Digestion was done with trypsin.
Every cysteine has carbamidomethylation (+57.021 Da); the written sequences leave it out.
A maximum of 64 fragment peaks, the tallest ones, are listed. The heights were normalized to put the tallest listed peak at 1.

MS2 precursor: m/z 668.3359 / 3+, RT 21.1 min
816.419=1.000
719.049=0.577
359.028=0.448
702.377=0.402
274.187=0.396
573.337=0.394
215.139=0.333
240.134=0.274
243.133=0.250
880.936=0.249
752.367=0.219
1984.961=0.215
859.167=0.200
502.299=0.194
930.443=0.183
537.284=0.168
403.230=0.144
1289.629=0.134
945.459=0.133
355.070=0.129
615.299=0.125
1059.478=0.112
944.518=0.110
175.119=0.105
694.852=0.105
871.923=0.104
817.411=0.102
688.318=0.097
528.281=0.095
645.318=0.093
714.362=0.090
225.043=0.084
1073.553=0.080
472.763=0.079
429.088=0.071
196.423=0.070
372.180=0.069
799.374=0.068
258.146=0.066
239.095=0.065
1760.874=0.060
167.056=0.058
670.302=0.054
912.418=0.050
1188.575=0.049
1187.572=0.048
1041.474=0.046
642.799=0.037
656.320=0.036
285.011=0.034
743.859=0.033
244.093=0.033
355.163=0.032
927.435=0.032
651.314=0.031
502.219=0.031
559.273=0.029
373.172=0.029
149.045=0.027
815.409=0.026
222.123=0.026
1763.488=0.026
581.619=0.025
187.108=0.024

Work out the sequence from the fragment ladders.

The precursor has m/z 668.3359 and charge 3+, which gives a neutral mass of 2001.986 Da.

Stepping through the y ions from the C-terminus, beginning from water plus a proton (19.018):
y1 175.119: +156.101 = R
y2 274.187: +99.068 = V
y3 403.230: +129.043 = E
y4 502.299: +99.069 = V
y5 573.337: +71.038 = A
y6 702.377: +129.040 = E
y7 816.419: +114.042 = N
y8 944.518: +128.099 = K
y9 1073.553: +129.035 = E
y10 1188.575: +115.022 = D
y11 1289.629: +101.054 = T
y ion 1760.874: +471.245 = an unassigned stretch
The gap from the last y ion to the whole peptide (MH+) is 242.12, which corresponds to a gap consistent with E + L/I, or K + N, or N + Q

b series, read from the N-terminus, beginning at a proton (1.007):
b2 243.133: +242.126 = a gap consistent with E + L/I, or K + N
b3 372.180: +129.047 = E
b5 615.299: +243.119 = a gap consistent with D + K, or G + W, or R + S
b6 714.362: +99.063 = V
b7 815.409: +101.047 = T
b8 930.443: +115.034 = D
b9 1059.478: +129.035 = E
b10 1187.572: +128.094 = K

That gives (242.126 Da)E(243.119 Da)VTDEKNEAVEVR; these steps do not settle the rest.

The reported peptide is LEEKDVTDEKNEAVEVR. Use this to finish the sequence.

Gap 242.126 -> LE (242.127)
Gap 243.119 -> KD (243.122)
The peptide's calculated mass is 2001.985 Da.

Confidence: 0.99
Annotated peaks: 175.12 y1; 215.14 a2; 240.13 EK-H2O internal; 243.13 b2; 244.09 NE internal; 258.15 EK internal; 274.19 y2; 355.16 EKD-H2O internal; 372.18 b3; 373.17 EKD internal; 403.23 y3; 472.76 y8++; 502.30 y4; 528.28 y9-H2O++; 537.28 y9++; 573.34 y5; 615.30 b5; 642.80 b11-NH3++; 645.32 y11++; 651.31 b11++; 694.85 y12++; 702.38 y6; 714.36 b6; 743.86 y13-NH3++; 752.37 y13++; 815.41 b7; 816.42 y7; 871.92 y15-H2O++; 880.94 y15++; 912.42 b8-H2O; 930.44 b8; 944.52 y8; 945.46 y16++; 1041.47 b9-H2O; 1059.48 b9; 1073.55 y9; 1187.57 b10; 1188.58 y10; 1289.63 y11; 1760.87 y15